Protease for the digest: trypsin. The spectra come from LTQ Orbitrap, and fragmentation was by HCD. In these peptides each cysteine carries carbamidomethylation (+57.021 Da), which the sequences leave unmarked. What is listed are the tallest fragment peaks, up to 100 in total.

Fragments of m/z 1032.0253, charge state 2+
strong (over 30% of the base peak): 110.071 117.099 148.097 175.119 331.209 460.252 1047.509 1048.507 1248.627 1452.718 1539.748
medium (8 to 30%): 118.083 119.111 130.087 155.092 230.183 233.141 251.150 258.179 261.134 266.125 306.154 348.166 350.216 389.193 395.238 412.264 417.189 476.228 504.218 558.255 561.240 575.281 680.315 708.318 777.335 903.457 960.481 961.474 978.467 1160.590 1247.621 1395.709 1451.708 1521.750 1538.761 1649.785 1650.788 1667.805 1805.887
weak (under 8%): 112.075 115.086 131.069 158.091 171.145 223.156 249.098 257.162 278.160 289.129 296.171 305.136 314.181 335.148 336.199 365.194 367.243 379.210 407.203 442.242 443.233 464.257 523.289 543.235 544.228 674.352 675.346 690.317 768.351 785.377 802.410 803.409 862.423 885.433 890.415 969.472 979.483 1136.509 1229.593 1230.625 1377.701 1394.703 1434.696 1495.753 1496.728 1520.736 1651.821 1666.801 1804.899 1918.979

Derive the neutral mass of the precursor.
Using (m/z − 1.00728) × 2, the mass is 2062.036 Da.

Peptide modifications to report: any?
Yes, it is modified: a deuterated dimethyl label on the N-terminus.

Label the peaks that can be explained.
175.119 (y1); 331.209 (y3); 460.252 (y4); 575.281 (y5); 674.352 (y6); 802.410 (y7); 960.481 (y9); 1047.509 (y10); 1247.621 (y12); 1394.703 (y13); 1451.708 (y14); 1538.761 (y15); 1666.801 (y16); 903.457 (b8); 1160.590 (b11); 158.091 (y1-NH3); 257.162 (y2-NH3); 314.181 (y3-NH3); 442.242 (y4-H2O); 443.233 (y4-NH3); 558.255 (y5-NH3); 785.377 (y7-NH3); 885.433 (y8-H2O); 1229.593 (y12-H2O); 1434.696 (y14-NH3); 1520.736 (y15-H2O); 1649.785 (y16-NH3); 119.111 (a1); 379.210 (int(LHQ)); 110.071 (H immonium); 1048.507 (y10+i); 1248.627 (y12+i); 1452.718 (y14+i); 1650.788 (y16-NH3+i)

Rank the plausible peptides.
[Dimethyl:2H(4)]-NLHQSGFSLSGTQVDEGVR - 90%

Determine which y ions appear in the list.
y1, y3, y4, y5, y6, y7, y9, y10, y12, y13, y14, y15 and y16.

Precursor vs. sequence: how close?
The theoretical m/z is 1032.0263, which gives an error of -1.0 ppm.